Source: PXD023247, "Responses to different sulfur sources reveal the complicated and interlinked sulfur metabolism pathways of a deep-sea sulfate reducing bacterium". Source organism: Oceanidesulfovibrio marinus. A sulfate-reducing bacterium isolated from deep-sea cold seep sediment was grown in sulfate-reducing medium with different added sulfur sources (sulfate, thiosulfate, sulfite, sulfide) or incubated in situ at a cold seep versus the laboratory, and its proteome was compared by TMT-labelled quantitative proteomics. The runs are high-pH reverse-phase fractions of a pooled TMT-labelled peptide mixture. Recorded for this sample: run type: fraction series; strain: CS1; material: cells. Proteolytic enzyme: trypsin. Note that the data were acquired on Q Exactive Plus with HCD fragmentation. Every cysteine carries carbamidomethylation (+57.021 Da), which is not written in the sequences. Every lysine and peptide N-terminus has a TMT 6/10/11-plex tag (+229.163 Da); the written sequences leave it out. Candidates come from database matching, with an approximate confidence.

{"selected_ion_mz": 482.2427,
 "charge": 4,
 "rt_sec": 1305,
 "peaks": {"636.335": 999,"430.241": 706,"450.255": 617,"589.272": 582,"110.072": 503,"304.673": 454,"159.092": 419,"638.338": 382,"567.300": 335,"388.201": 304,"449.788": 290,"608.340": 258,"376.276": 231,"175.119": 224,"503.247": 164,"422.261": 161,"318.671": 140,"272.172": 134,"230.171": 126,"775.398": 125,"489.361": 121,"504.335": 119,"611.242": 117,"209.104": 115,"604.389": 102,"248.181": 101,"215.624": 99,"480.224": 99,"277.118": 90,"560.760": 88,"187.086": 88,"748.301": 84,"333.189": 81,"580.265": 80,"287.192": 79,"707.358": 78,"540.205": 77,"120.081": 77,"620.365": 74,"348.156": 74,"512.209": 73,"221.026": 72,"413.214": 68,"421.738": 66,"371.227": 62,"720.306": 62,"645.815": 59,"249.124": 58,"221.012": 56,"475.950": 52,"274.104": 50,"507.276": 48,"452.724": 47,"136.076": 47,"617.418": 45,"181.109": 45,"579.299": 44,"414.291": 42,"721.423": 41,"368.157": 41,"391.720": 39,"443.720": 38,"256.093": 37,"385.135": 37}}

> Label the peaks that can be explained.
175.119 → y1 +R
333.189 → y3 +GT
430.241 → y4 +P
215.624 → y4++
567.300 → y5 +H
638.338 → y6 +A
775.398 → y7 +H
388.201 → y7++
452.724 → y8++ +E
503.247 → y9++ +T
560.760 → y10++ +D
589.272 → y11++ +G
645.815 → y12++ +I
287.192 → b1 +G
450.255 → b2 +Y
636.335 → b3 +W
413.214 → y4-NH3
443.720 → y8-H2O++
580.265 → y11-H2O++
422.261 → a2
608.340 → a3
181.109 → int HA-CO
209.104 → int HA
256.093 → int GDT-H2O
274.104 → int GDT
368.157 → int TEH
110.072 → immonium H
136.076 → immonium Y
159.092 → immonium W
230.171 → cleaved tag

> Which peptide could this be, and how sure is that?
GYWIGDTEHAHPGTR (0.99)